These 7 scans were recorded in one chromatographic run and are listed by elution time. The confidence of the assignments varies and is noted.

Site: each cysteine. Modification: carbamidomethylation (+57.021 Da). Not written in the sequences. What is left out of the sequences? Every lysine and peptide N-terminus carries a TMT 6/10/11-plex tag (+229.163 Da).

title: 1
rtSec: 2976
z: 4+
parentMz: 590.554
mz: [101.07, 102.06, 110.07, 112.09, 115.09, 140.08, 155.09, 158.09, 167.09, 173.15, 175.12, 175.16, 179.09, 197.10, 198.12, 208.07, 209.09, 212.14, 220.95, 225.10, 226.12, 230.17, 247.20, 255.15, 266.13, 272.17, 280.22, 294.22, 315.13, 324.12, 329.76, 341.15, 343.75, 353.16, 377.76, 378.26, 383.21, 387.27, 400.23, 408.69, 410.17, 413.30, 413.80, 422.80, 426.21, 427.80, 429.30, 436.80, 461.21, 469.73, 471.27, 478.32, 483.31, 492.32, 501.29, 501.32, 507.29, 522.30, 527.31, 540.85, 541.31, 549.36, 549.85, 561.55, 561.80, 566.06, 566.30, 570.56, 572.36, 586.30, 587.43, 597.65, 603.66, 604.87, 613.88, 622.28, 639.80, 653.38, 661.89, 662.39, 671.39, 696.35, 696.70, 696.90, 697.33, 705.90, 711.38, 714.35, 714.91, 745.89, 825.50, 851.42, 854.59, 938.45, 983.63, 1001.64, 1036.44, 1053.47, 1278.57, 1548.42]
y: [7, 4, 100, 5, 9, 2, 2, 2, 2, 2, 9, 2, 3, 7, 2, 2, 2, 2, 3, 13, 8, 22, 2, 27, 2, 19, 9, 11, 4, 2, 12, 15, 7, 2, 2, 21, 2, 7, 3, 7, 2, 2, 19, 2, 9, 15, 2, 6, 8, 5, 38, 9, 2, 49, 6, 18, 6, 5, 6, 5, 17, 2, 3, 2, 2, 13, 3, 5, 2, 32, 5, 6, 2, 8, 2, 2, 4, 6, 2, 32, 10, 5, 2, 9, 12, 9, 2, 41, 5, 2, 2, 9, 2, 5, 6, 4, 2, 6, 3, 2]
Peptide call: KVS(ph)VEPQDSHQDAQPR, firm
Theoretical neutral mass: 2358.1735 Da | Matched intensity: 74% | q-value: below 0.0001
Fragment ions: 175.12 -> y1 +R, 272.17 -> y2 +P, 400.23 -> y3 +Q, 471.27 -> y4 +A, 586.30 -> y5 +D, 714.35 -> y6 +Q, 851.42 -> y7 +H, 426.21 -> y7 2+, 938.45 -> y8 +S, 469.73 -> y8 2+, 1053.47 -> y9 +D, 639.80 -> y11 2+ +PQ, 587.43 -> b1 +K, 294.22 -> b1 2+, 343.75 -> b2 2+ +V, 541.31 -> b5 2+ +S(ph)VE, 711.38 -> b8 2+ +PQD, 158.09 -> y1-NH3, 255.15 -> y2-NH3, 383.21 -> y3-NH3, 696.35 -> y6-H2O, 697.33 -> y6-NH3, 461.21 -> y8-NH3 2+, 1036.44 -> y9-NH3, 378.26 -> b3-H3PO4 2+, 854.59 -> b4-H3PO4, 427.80 -> b4-H3PO4 2+, 983.63 -> b5-H3PO4, 492.32 -> b5-H3PO4 2+, 540.85 -> b6-H3PO4 2+, 604.87 -> b7-H3PO4 2+, 662.39 -> b8-H3PO4 2+, 705.90 -> b9-H3PO4 2+, 745.89 -> b9-H2O 2+, 825.50 -> a3, 566.06 -> precursor-H3PO4 4+, 197.10 -> int. SH-CO, 198.12 -> int. PQ-CO, 225.10 -> int. SH, 226.12 -> int. PQ, 266.13 -> int. HQ, 315.13 -> int. QDA, 341.15 -> int. PQD, 353.16 -> int. SHQ, 101.07 -> immonium Q, 102.06 -> immonium E, 110.07 -> immonium H, 112.09 -> immonium R-NH3, 230.17 -> intact tag

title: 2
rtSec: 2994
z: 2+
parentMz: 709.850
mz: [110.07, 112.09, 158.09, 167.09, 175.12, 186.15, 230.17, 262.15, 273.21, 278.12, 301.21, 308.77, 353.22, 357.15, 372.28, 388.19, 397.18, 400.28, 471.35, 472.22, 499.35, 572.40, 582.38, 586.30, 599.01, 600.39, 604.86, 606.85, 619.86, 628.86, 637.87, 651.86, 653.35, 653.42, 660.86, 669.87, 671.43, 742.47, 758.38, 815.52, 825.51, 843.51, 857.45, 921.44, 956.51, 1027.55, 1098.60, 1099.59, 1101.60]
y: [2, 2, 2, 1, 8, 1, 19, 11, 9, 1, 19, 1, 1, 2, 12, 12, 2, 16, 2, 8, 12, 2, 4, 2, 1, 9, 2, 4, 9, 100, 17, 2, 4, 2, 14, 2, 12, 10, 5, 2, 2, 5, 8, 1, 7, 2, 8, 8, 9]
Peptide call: AVVTAATM(ox)S(ph)SR, good / AVVTAAT(ph)M(ox)SSR, speculative / AVVTAATM(ox)SS(ph)R, speculative
Positional isomers that this scan does not fully resolve.
Theoretical neutral mass: 1417.6839 Da | Matched intensity: 43% | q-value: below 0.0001
Fragment ions under the best match: 175.12 -> y1 +R, 262.15 -> y2 +S, 301.21 -> b1 +A, 400.28 -> b2 +V, 499.35 -> b3 +V, 600.39 -> b4 +T, 671.43 -> b5 +A, 742.47 -> b6 +A, 843.51 -> b7 +T, 158.09 -> y1-NH3, 582.38 -> b4-H2O, 653.42 -> b5-H2O, 825.51 -> b7-H2O, 273.21 -> a1, 372.28 -> a2, 471.35 -> a3, 572.40 -> a4, 815.52 -> a7, 660.86 -> precursor-H3PO4 2+, 112.09 -> immonium R-NH3, 230.17 -> intact tag

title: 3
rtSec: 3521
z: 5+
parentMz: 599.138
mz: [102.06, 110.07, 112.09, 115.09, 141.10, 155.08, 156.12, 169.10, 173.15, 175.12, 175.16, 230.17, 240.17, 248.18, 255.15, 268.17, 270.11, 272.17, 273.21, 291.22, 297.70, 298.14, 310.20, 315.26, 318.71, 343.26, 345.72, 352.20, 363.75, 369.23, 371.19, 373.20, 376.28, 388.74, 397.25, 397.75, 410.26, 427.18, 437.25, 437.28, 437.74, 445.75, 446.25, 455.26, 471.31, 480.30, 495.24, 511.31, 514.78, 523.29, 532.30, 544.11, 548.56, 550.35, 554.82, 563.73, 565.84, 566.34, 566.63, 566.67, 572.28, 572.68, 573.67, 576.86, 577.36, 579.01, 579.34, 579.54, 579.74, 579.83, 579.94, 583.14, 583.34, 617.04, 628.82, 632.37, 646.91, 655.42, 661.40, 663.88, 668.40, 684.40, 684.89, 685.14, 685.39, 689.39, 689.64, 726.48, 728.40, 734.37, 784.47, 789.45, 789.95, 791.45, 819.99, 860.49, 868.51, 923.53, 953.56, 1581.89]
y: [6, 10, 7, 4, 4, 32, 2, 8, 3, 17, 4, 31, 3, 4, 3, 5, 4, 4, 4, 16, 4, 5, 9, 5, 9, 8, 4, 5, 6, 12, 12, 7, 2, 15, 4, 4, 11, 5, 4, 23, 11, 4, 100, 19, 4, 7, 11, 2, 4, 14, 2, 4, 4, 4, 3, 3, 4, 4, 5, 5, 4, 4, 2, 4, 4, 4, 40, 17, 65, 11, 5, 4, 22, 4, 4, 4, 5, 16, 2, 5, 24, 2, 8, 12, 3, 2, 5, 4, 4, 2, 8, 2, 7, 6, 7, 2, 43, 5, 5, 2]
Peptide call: IHRAS(ph)DPGLPAEEPKEKPPR, firm
Theoretical neutral mass: 2990.6311 Da | Matched intensity: 62% | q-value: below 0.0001
Fragment ions: 175.12 -> y1 +R, 272.17 -> y2 +P, 369.23 -> y3 +P, 726.48 -> y4 +K, 363.75 -> y4 2+, 655.42 -> y7 2+ +PKE, 437.28 -> y7 3+, 480.30 -> y8 3+ +E, 784.47 -> y9 2+ +E, 819.99 -> y10 2+ +A, 868.51 -> y11 2+ +P, 579.34 -> y11 3+, 617.04 -> y12 3+ +L, 953.56 -> y13 2+ +G, 668.40 -> y14 3+ +P, 343.26 -> b1 +I, 318.71 -> b3 2+ +HR, 495.24 -> b6 2+ +AS(ph)D, 572.28 -> b8 2+ +PG, 628.82 -> b9 2+ +L, 255.15 -> y2-NH3, 352.20 -> y3-NH3, 646.91 -> y7-NH3 2+, 310.20 -> b3-NH3 2+, 345.72 -> b4-NH3 2+, 388.74 -> b5-H3PO4 2+, 446.25 -> b6-H3PO4 2+, 523.29 -> b8-H3PO4 2+, 579.83 -> b9-H3PO4 2+, 663.88 -> b11-H3PO4 2+, 728.40 -> b12-H3PO4 2+, 315.26 -> a1, 579.54 -> precursor-H3PO4 5+, 141.10 -> int. PA-CO, 155.08 -> int. PG, 169.10 -> int. PA, 268.17 -> int. PGL, 270.11 -> int. DPG, 298.14 -> int. PAE, 427.18 -> int. PAEE, 102.06 -> immonium E, 110.07 -> immonium H, 112.09 -> immonium R-NH3, 230.17 -> intact tag

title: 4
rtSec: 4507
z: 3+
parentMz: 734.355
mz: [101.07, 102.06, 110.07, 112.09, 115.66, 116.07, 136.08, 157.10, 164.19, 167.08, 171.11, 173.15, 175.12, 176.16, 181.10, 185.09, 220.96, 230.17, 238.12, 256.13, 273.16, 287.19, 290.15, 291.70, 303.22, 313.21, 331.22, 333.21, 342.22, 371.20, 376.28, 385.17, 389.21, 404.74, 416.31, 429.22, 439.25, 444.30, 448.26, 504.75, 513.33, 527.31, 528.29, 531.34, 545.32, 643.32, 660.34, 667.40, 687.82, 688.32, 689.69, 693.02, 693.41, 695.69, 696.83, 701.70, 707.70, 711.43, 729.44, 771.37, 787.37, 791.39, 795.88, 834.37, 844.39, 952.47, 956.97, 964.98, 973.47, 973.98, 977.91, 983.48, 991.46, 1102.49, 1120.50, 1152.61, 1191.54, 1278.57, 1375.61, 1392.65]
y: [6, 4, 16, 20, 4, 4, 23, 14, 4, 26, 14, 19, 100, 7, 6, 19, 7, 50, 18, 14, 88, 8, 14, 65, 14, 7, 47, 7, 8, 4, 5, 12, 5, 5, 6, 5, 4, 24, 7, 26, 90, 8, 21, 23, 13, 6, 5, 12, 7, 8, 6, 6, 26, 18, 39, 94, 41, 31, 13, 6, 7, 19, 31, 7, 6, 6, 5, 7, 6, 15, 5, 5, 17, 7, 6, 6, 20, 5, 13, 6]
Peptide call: TLS(ph)PTPSAEGYQDVRDR, fair / TLSPT(ph)PSAEGYQDVRDR, speculative
Positional isomers that this scan does not fully resolve.
Fragment ions under the best match: 175.12 -> y1 +R, 290.15 -> y2 +D, 545.32 -> y4 +VR, 273.16 -> y4 2+, 660.34 -> y5 +D, 504.75 -> y8 2+ +GYQ, 1392.65 -> y12, 696.83 -> y12 2+, 795.88 -> y14 2+ +PT, 331.22 -> b1 +T, 444.30 -> b2 +L, 429.22 -> y3-NH3, 527.31 -> y4-H2O, 528.29 -> y4-NH3, 643.32 -> y5-NH3, 771.37 -> y6-NH3, 991.46 -> y8-NH3, 1120.50 -> y9-NH3, 1191.54 -> y10-NH3, 1278.57 -> y11-NH3, 687.82 -> y12-H2O 2+, 688.32 -> y12-NH3 2+, 787.37 -> y14-NH3 2+, 513.33 -> b3-H3PO4, 711.43 -> b5-H3PO4, 791.39 -> b5-H2O, 1152.61 -> b10-H3PO4, 964.98 -> b16-H3PO4 2+, 303.22 -> a1, 416.31 -> a2, 701.70 -> precursor-H3PO4 3+, 157.10 -> int. PS-CO, 167.08 -> int. PS-H2O, 185.09 -> int. PS, 238.12 -> int. PSA-H2O, 256.13 -> int. PSA, 371.20 -> int. DVR, 385.17 -> int. PSAE, 101.07 -> immonium Q, 102.06 -> immonium E, 112.09 -> immonium R-NH3, 136.08 -> immonium Y, 230.17 -> intact tag

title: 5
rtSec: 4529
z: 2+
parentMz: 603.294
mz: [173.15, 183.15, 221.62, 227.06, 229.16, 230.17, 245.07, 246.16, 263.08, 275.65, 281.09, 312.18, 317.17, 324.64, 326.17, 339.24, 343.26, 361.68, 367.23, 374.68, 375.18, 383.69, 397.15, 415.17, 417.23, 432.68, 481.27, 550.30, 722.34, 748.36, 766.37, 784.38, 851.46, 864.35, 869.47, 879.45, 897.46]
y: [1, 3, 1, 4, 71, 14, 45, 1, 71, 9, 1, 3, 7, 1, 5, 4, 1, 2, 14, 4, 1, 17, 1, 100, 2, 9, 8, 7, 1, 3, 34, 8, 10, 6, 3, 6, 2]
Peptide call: HNS(ph)TDLPL, firm
Theoretical neutral mass: 1204.5692 Da | Matched intensity: 41% | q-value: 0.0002
Fragment ions: 229.16 -> y2 +PL, 367.23 -> b1 +H, 481.27 -> b2 +N, 864.35 -> b5 +S(ph)TD, 432.68 -> b5 2+, 550.30 -> b3-H3PO4, 326.17 -> b4-H3PO4 2+, 766.37 -> b5-H3PO4, 383.69 -> b5-H3PO4 2+, 879.45 -> b6-H3PO4, 339.24 -> a1, 230.17 -> intact tag

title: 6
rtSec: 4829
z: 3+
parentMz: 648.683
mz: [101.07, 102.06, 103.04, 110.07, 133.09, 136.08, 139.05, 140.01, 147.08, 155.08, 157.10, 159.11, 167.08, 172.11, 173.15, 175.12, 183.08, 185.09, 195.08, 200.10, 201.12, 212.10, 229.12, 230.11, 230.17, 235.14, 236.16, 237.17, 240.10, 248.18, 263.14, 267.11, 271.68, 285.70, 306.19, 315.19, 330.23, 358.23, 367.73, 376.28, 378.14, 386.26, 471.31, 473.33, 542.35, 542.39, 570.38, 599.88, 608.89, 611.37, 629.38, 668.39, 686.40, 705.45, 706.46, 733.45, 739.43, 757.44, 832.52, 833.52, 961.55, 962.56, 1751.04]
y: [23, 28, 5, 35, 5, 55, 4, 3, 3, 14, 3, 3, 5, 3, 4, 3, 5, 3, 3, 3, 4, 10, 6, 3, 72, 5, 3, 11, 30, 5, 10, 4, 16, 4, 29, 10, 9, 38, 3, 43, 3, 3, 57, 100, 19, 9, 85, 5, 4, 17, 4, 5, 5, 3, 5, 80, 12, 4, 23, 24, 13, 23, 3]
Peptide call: QLVYVEQAGSS(ph)PK, firm
Theoretical neutral mass: 1943.0171 Da | Matched intensity: 74%
Fragment ions: 376.28 -> y1 +K, 473.33 -> y2 +P, 237.17 -> y2 2+, 358.23 -> b1 +Q, 471.31 -> b2 +L, 570.38 -> b3 +V, 733.45 -> b4 +Y, 832.52 -> b5 +V, 961.55 -> b6 +E, 542.35 -> y3-H3PO4, 271.68 -> y3-H3PO4 2+, 629.38 -> y4-H3PO4, 315.19 -> y4-H3PO4 2+, 686.40 -> y5-H3PO4, 757.44 -> y6-H3PO4, 330.23 -> a1, 542.39 -> a3, 705.45 -> a4, 172.11 -> int. QA-CO, 200.10 -> int. QA, 201.12 -> int. VE-CO, 229.12 -> int. VE, 235.14 -> int. VY-CO, 263.14 -> int. VY, 101.07 -> immonium Q, 102.06 -> immonium E, 136.08 -> immonium Y, 230.17 -> intact tag, 833.52 -> b5 M+1

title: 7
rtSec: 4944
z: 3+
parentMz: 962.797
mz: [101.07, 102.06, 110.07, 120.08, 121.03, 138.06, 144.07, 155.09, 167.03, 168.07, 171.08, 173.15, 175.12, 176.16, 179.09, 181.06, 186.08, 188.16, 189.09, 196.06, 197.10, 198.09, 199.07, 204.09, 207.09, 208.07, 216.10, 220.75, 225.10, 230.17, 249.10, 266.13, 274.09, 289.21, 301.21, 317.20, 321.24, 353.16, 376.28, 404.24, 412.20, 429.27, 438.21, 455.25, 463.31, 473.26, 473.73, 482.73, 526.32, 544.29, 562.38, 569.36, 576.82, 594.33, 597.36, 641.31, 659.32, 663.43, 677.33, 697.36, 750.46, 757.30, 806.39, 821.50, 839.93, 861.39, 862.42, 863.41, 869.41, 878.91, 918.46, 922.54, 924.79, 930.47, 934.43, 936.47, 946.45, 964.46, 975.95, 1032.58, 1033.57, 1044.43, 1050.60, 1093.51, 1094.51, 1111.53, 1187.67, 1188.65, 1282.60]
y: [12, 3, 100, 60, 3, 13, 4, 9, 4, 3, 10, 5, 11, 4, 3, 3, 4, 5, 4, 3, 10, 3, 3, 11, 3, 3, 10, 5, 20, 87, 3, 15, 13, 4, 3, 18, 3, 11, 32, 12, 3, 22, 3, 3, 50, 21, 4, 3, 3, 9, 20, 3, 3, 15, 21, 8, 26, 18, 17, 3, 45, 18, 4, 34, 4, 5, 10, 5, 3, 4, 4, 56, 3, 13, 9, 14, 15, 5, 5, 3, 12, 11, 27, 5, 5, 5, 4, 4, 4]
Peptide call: SSS(ph)ADFGTFSTSQSHQTASTVSK, good
Theoretical neutral mass: 2885.3486 Da | Matched intensity: 71%
Fragment ions: 376.28 -> y1 +K, 463.31 -> y2 +S, 562.38 -> y3 +V, 663.43 -> y4 +T, 750.46 -> y5 +S, 821.50 -> y6 +A, 922.54 -> y7 +T, 1050.60 -> y8 +Q, 1187.67 -> y9 +H, 594.33 -> y9 2+, 317.20 -> b1 +S, 404.24 -> b2 +S, 757.30 -> b5 +S(ph)AD, 1032.58 -> y8-H2O, 1033.57 -> y8-NH3, 473.26 -> b3-H3PO4, 544.29 -> b4-H3PO4, 659.32 -> b5-H3PO4, 806.39 -> b6-H3PO4, 863.41 -> b7-H3PO4, 964.46 -> b8-H3PO4, 1044.43 -> b8-H2O, 1111.53 -> b9-H3PO4, 289.21 -> a1, 171.08 -> int. ST-H2O, 189.09 -> int. ST, 197.10 -> int. SH-CO, 198.09 -> int. SQ-H2O, 207.09 -> int. SH-H2O, 216.10 -> int. SQ, 225.10 -> int. SH, 266.13 -> int. HQ, 353.16 -> int. QSH, 438.21 -> int. HQTA, 101.07 -> immonium Q, 110.07 -> immonium H, 120.08 -> immonium F, 230.17 -> intact tag

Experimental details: Species: Mus musculus. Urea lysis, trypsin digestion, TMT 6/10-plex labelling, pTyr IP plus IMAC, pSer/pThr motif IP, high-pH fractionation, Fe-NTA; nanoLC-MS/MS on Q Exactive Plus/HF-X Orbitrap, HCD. The sample: method: TMT labelled, phosphopeptide enrichment, LC-MS/MS. Digested with trypsin. MS2 fragmentation method: HCD.